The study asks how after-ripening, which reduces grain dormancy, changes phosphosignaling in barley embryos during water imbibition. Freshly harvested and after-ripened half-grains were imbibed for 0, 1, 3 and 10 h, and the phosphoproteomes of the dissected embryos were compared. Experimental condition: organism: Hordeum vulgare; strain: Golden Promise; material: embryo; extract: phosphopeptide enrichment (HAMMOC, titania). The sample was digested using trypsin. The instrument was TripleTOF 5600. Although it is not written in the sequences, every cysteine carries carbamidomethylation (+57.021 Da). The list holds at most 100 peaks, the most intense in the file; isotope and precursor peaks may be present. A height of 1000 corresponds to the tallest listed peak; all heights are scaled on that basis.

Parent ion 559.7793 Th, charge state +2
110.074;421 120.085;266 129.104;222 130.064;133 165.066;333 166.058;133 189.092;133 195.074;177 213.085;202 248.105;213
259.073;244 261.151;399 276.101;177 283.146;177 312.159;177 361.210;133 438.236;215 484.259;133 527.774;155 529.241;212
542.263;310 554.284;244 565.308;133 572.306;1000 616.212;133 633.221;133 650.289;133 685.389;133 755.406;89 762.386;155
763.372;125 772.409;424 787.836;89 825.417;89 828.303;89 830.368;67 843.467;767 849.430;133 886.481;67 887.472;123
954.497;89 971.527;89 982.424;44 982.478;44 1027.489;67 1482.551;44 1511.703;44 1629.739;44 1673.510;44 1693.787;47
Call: M[Oxidation]QASLPDVNK, near certain, 99%
Modifications: oxidation on M1
Explained intensity: 46%
Cleavages seen: 6 of 9
Neutral mass: 1117.544 Da
Order taken from the database: P6-V8, N9-K10
Fragment annotation:
y5	572.306
y8	843.467
y7	772.409
y2	261.151
b2-NH3	259.073
y5-H2O	554.284
y1-H2O	129.104
a2	248.105
b5-H2O	529.241
b2	276.101
y6	685.389
y7-NH3	755.406
y9-NH3	954.497
y9	971.527